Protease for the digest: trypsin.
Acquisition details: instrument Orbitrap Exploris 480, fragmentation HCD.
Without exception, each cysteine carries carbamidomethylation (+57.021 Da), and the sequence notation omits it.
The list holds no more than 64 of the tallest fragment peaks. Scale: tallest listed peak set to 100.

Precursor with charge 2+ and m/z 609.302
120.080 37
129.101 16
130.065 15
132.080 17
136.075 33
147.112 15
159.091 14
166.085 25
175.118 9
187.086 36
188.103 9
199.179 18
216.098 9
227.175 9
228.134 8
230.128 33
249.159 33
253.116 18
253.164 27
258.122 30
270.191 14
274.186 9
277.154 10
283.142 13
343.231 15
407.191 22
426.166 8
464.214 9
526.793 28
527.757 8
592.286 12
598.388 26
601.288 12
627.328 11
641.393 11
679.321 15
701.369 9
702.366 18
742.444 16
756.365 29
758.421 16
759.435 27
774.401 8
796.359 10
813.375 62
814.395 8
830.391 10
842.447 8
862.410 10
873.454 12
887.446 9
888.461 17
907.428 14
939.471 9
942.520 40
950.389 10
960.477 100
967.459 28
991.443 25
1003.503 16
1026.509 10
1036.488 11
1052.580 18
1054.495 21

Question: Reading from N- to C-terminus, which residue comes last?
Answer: K, lysine.

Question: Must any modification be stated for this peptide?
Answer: No, none.

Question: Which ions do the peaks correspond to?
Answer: y1 147.112, y5 598.388, y6 758.421, y7 873.454, y8 960.477, b2 258.122, y1-H2O 129.101, a2 230.128, imm W 159.091

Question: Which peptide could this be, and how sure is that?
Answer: AWSDCPQIIK
Conf.: secure, 99%
Apparently also in the isolation window: YLEATGQLPVK [z=2] - b2 277.154, y3 343.231, y6 641.393, y7 742.444, y9 942.520